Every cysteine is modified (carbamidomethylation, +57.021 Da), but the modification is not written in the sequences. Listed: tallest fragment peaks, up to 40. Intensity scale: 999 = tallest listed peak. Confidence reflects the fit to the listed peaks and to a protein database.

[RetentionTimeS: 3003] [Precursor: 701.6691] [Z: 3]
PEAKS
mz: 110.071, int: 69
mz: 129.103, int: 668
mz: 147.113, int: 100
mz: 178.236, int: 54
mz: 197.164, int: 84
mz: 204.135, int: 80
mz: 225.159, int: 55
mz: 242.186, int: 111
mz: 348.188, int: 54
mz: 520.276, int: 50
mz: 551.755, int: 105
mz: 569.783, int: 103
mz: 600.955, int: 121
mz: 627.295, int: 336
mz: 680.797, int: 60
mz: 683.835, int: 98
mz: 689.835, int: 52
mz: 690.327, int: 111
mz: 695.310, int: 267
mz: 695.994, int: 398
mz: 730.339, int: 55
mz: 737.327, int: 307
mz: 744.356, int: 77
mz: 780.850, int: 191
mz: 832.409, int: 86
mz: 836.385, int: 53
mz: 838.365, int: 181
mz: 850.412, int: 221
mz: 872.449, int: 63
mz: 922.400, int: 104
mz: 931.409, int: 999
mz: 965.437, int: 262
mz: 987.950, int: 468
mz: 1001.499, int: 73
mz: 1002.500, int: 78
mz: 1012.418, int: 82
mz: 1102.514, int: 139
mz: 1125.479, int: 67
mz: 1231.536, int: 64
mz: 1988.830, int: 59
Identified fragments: y_17++ at 931.41 | y_1-H2O+ at 129.10 | y_18++ at 987.95 | p-NH3+++ at 695.99 | b_10++ at 627.30 | y_8+ at 737.33 | y_10+ at 965.44 | y_9+ at 850.41 | y_15++ at 780.85 | y_16++ at 838.37 | y_11+ at 1102.51 | b_2+ at 242.19 | y_11++ at 551.76 | y_17-H2O++ at 922.40 | b_9++ at 569.78 | y_1+ at 147.11 | b_11++ at 683.84 | y_9-H2O+ at 832.41 | y_2+ at 204.14 | b_8+ M+1 at 1002.50 | b_8+ at 1001.50 | imm H at 110.07 | y_12+ at 1231.54 | b_7+ at 872.45 | y_13++ at 680.80 | b_2-NH3+ at 225.16 | y_14++ at 730.34 | y_4+ at 348.19 | y_6+ at 520.28
Candidate peptides:
1. KIWDTVEEHDIGCTAGSGK - 0.99
Mods: only the fixed ones | Error: +5.5 ppm | Cleavages seen: 15 of 18 | Measured neutral mass: 2101.985 Da

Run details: For digestion, trypsin was used. MS2 spectra: HCD, acquired on Orbitrap Fusion Lumos.